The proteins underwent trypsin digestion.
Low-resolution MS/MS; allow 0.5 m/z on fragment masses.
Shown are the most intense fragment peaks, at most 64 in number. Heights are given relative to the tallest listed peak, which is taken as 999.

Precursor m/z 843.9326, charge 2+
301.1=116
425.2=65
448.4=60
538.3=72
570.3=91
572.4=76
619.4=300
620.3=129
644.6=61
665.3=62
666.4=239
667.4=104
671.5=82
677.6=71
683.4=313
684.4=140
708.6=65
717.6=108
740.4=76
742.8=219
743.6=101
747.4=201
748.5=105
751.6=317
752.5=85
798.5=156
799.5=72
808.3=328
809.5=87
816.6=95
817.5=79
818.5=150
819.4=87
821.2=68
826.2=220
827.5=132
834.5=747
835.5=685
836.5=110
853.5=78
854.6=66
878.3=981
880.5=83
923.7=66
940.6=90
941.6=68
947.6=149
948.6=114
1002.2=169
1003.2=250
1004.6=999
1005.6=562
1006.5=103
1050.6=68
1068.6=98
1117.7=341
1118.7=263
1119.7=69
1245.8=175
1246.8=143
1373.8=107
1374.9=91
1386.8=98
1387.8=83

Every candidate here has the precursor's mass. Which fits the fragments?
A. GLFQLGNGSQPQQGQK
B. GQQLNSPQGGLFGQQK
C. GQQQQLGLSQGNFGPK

Answer: C (GQQQQLGLSQGNFGPK). Matched ions (b and y): 1 for A, 4 for B and 18 for C.

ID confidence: 99%
Matched peaks: 301.1 [y3]; 425.2 [b4-17]; 448.4 [y4]; 570.3 [b5]; 619.4 [y6]; 620.3 [y6 isotope]; 665.3 [b6-18]; 666.4 [b6-17]; 667.4 [b6-17 isotope]; 683.4 [b6]; 684.4 [b6 isotope]; 740.4 [b7]; 747.4 [y7]; 748.5 [y7 isotope]; 751.6 [y14^2+]; 834.5 [y8]; 853.5 [b8]; 940.6 [b9]; 941.6 [b9 isotope]; 947.6 [y9]; 948.6 [y9 isotope]; 1004.6 [y10]; 1005.6 [y10 isotope]; 1050.6 [b10-18]; 1068.6 [b10]; 1117.7 [y11]; 1118.7 [y11 isotope]; 1245.8 [y12]; 1246.8 [y12 isotope]; 1373.8 [y13]; 1374.9 [y13 isotope]; 1386.8 [b13]; 1387.8 [b13 isotope]